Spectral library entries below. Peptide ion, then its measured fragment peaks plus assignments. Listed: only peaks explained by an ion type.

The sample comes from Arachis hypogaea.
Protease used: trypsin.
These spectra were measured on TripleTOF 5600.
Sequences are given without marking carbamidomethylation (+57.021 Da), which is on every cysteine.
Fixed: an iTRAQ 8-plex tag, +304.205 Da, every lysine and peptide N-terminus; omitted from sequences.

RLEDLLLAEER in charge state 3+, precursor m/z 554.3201
Masse 102.055, Int. 125 E immonium | Masse 158.092, Int. 155 y1-NH3 | Masse 175.120, Int. 615 y1 | Masse 304.162, Int. 581 y2 | Masse 352.223, Int. 135 b3++ | Masse 466.277, Int. 276 b5++ |
Masse 504.241, Int. 135 y4 | Masse 548.325, Int. 145 parent-H2O+++ | Masse 617.329, Int. 324 y5 | Masse 675.437, Int. 135 a3 | Masse 686.416, Int. 124 b3-NH3 | Masse 730.407, Int. 114 y6 |
Masse 801.448, Int. 147 b4-NH3 | Masse 818.468, Int. 999 b4 | Masse 843.486, Int. 200 y7 | Masse 914.525, Int. 100 b5-NH3 | Masse 931.546, Int. 211 b5 | Masse 1044.654, Int. 190 b6 |
Masse 1660.955, Int. 794 parent
Estimated confidence: high

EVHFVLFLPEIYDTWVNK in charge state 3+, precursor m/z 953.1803
Masse 110.069, Int. 703 H immonium | Masse 136.074, Int. 588 Y immonium | Masse 159.090, Int. 339 W immonium | Masse 434.253, Int. 659 b1 | Masse 515.298, Int. 793 b6++ | Masse 533.324, Int. 963 b2 |
Masse 565.362, Int. 382 y2 | Masse 588.843, Int. 254 b7++ | Masse 636.364, Int. 236 b8-H2O++ | Masse 645.376, Int. 216 b8++ | Masse 664.426, Int. 339 y3 | Masse 670.385, Int. 662 b3 |
Masse 817.437, Int. 737 b4 | Masse 916.521, Int. 999 b5 | Masse 1029.615, Int. 275 b6 | Masse 1176.690, Int. 519 b7
Estimated confidence: fairly high

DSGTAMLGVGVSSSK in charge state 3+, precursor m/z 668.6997
Masse 305.216, Int. 191 tag ion | Masse 451.317, Int. 999 y1 | Masse 625.388, Int. 169 y3 | Masse 712.387, Int. 186 y12-NH3++ | Masse 712.421, Int. 138 y4 | Masse 736.383, Int. 154 b5 |
Masse 867.417, Int. 168 b6 | Masse 980.510, Int. 132 b7 | Masse 1037.534, Int. 151 b8
Estimated confidence: high